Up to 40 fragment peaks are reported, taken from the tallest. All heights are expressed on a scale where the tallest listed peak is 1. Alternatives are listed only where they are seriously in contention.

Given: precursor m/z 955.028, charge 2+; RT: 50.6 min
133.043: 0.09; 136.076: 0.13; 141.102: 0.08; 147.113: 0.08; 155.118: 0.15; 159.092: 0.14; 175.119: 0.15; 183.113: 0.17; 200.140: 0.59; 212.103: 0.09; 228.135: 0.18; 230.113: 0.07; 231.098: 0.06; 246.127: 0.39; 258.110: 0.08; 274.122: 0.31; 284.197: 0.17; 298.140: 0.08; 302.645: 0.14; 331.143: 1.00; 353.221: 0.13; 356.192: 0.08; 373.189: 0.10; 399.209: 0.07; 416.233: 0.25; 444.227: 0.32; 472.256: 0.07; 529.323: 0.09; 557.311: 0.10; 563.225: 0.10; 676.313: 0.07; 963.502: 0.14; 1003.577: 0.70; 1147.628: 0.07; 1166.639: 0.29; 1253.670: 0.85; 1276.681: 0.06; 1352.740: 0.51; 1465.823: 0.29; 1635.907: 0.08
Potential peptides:
* C(cam)LGLLVSYPFQVIMIR [high, 99%]
Modified residues: carbamidomethylation on C1 | Molecular formula: C89H145N21O21S2 | Matched intensity: 76% | Cleavages seen: 8 of 15 | Organism: Echinococcus multilocularis | Neutral mass: 1908.041 Da | Order taken from the database: C1-L2, P9-I15
Fragment matches:
175.119 y1
1003.577 y8
1166.639 y9
1253.670 y10
1352.740 y11
1465.823 y12
274.122 b2
331.143 b3
444.227 b4
557.311 b5
133.043 a1
246.127 a2
416.233 a4
200.140 int QV-CO
228.135 int QV
284.197 int LGL
373.189 int PFQ
472.256 int PFQV
136.076 Y immonium

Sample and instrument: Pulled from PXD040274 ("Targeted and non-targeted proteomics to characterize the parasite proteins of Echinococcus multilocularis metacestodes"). Sample organism: Echinococcus multilocularis. Conditions of this sample: material: metacestode vesicle tissue; method: nanoLC C18, Q Exactive, data-dependent label-free. Digestion of the proteins employed trypsin. Fragmentation: HCD.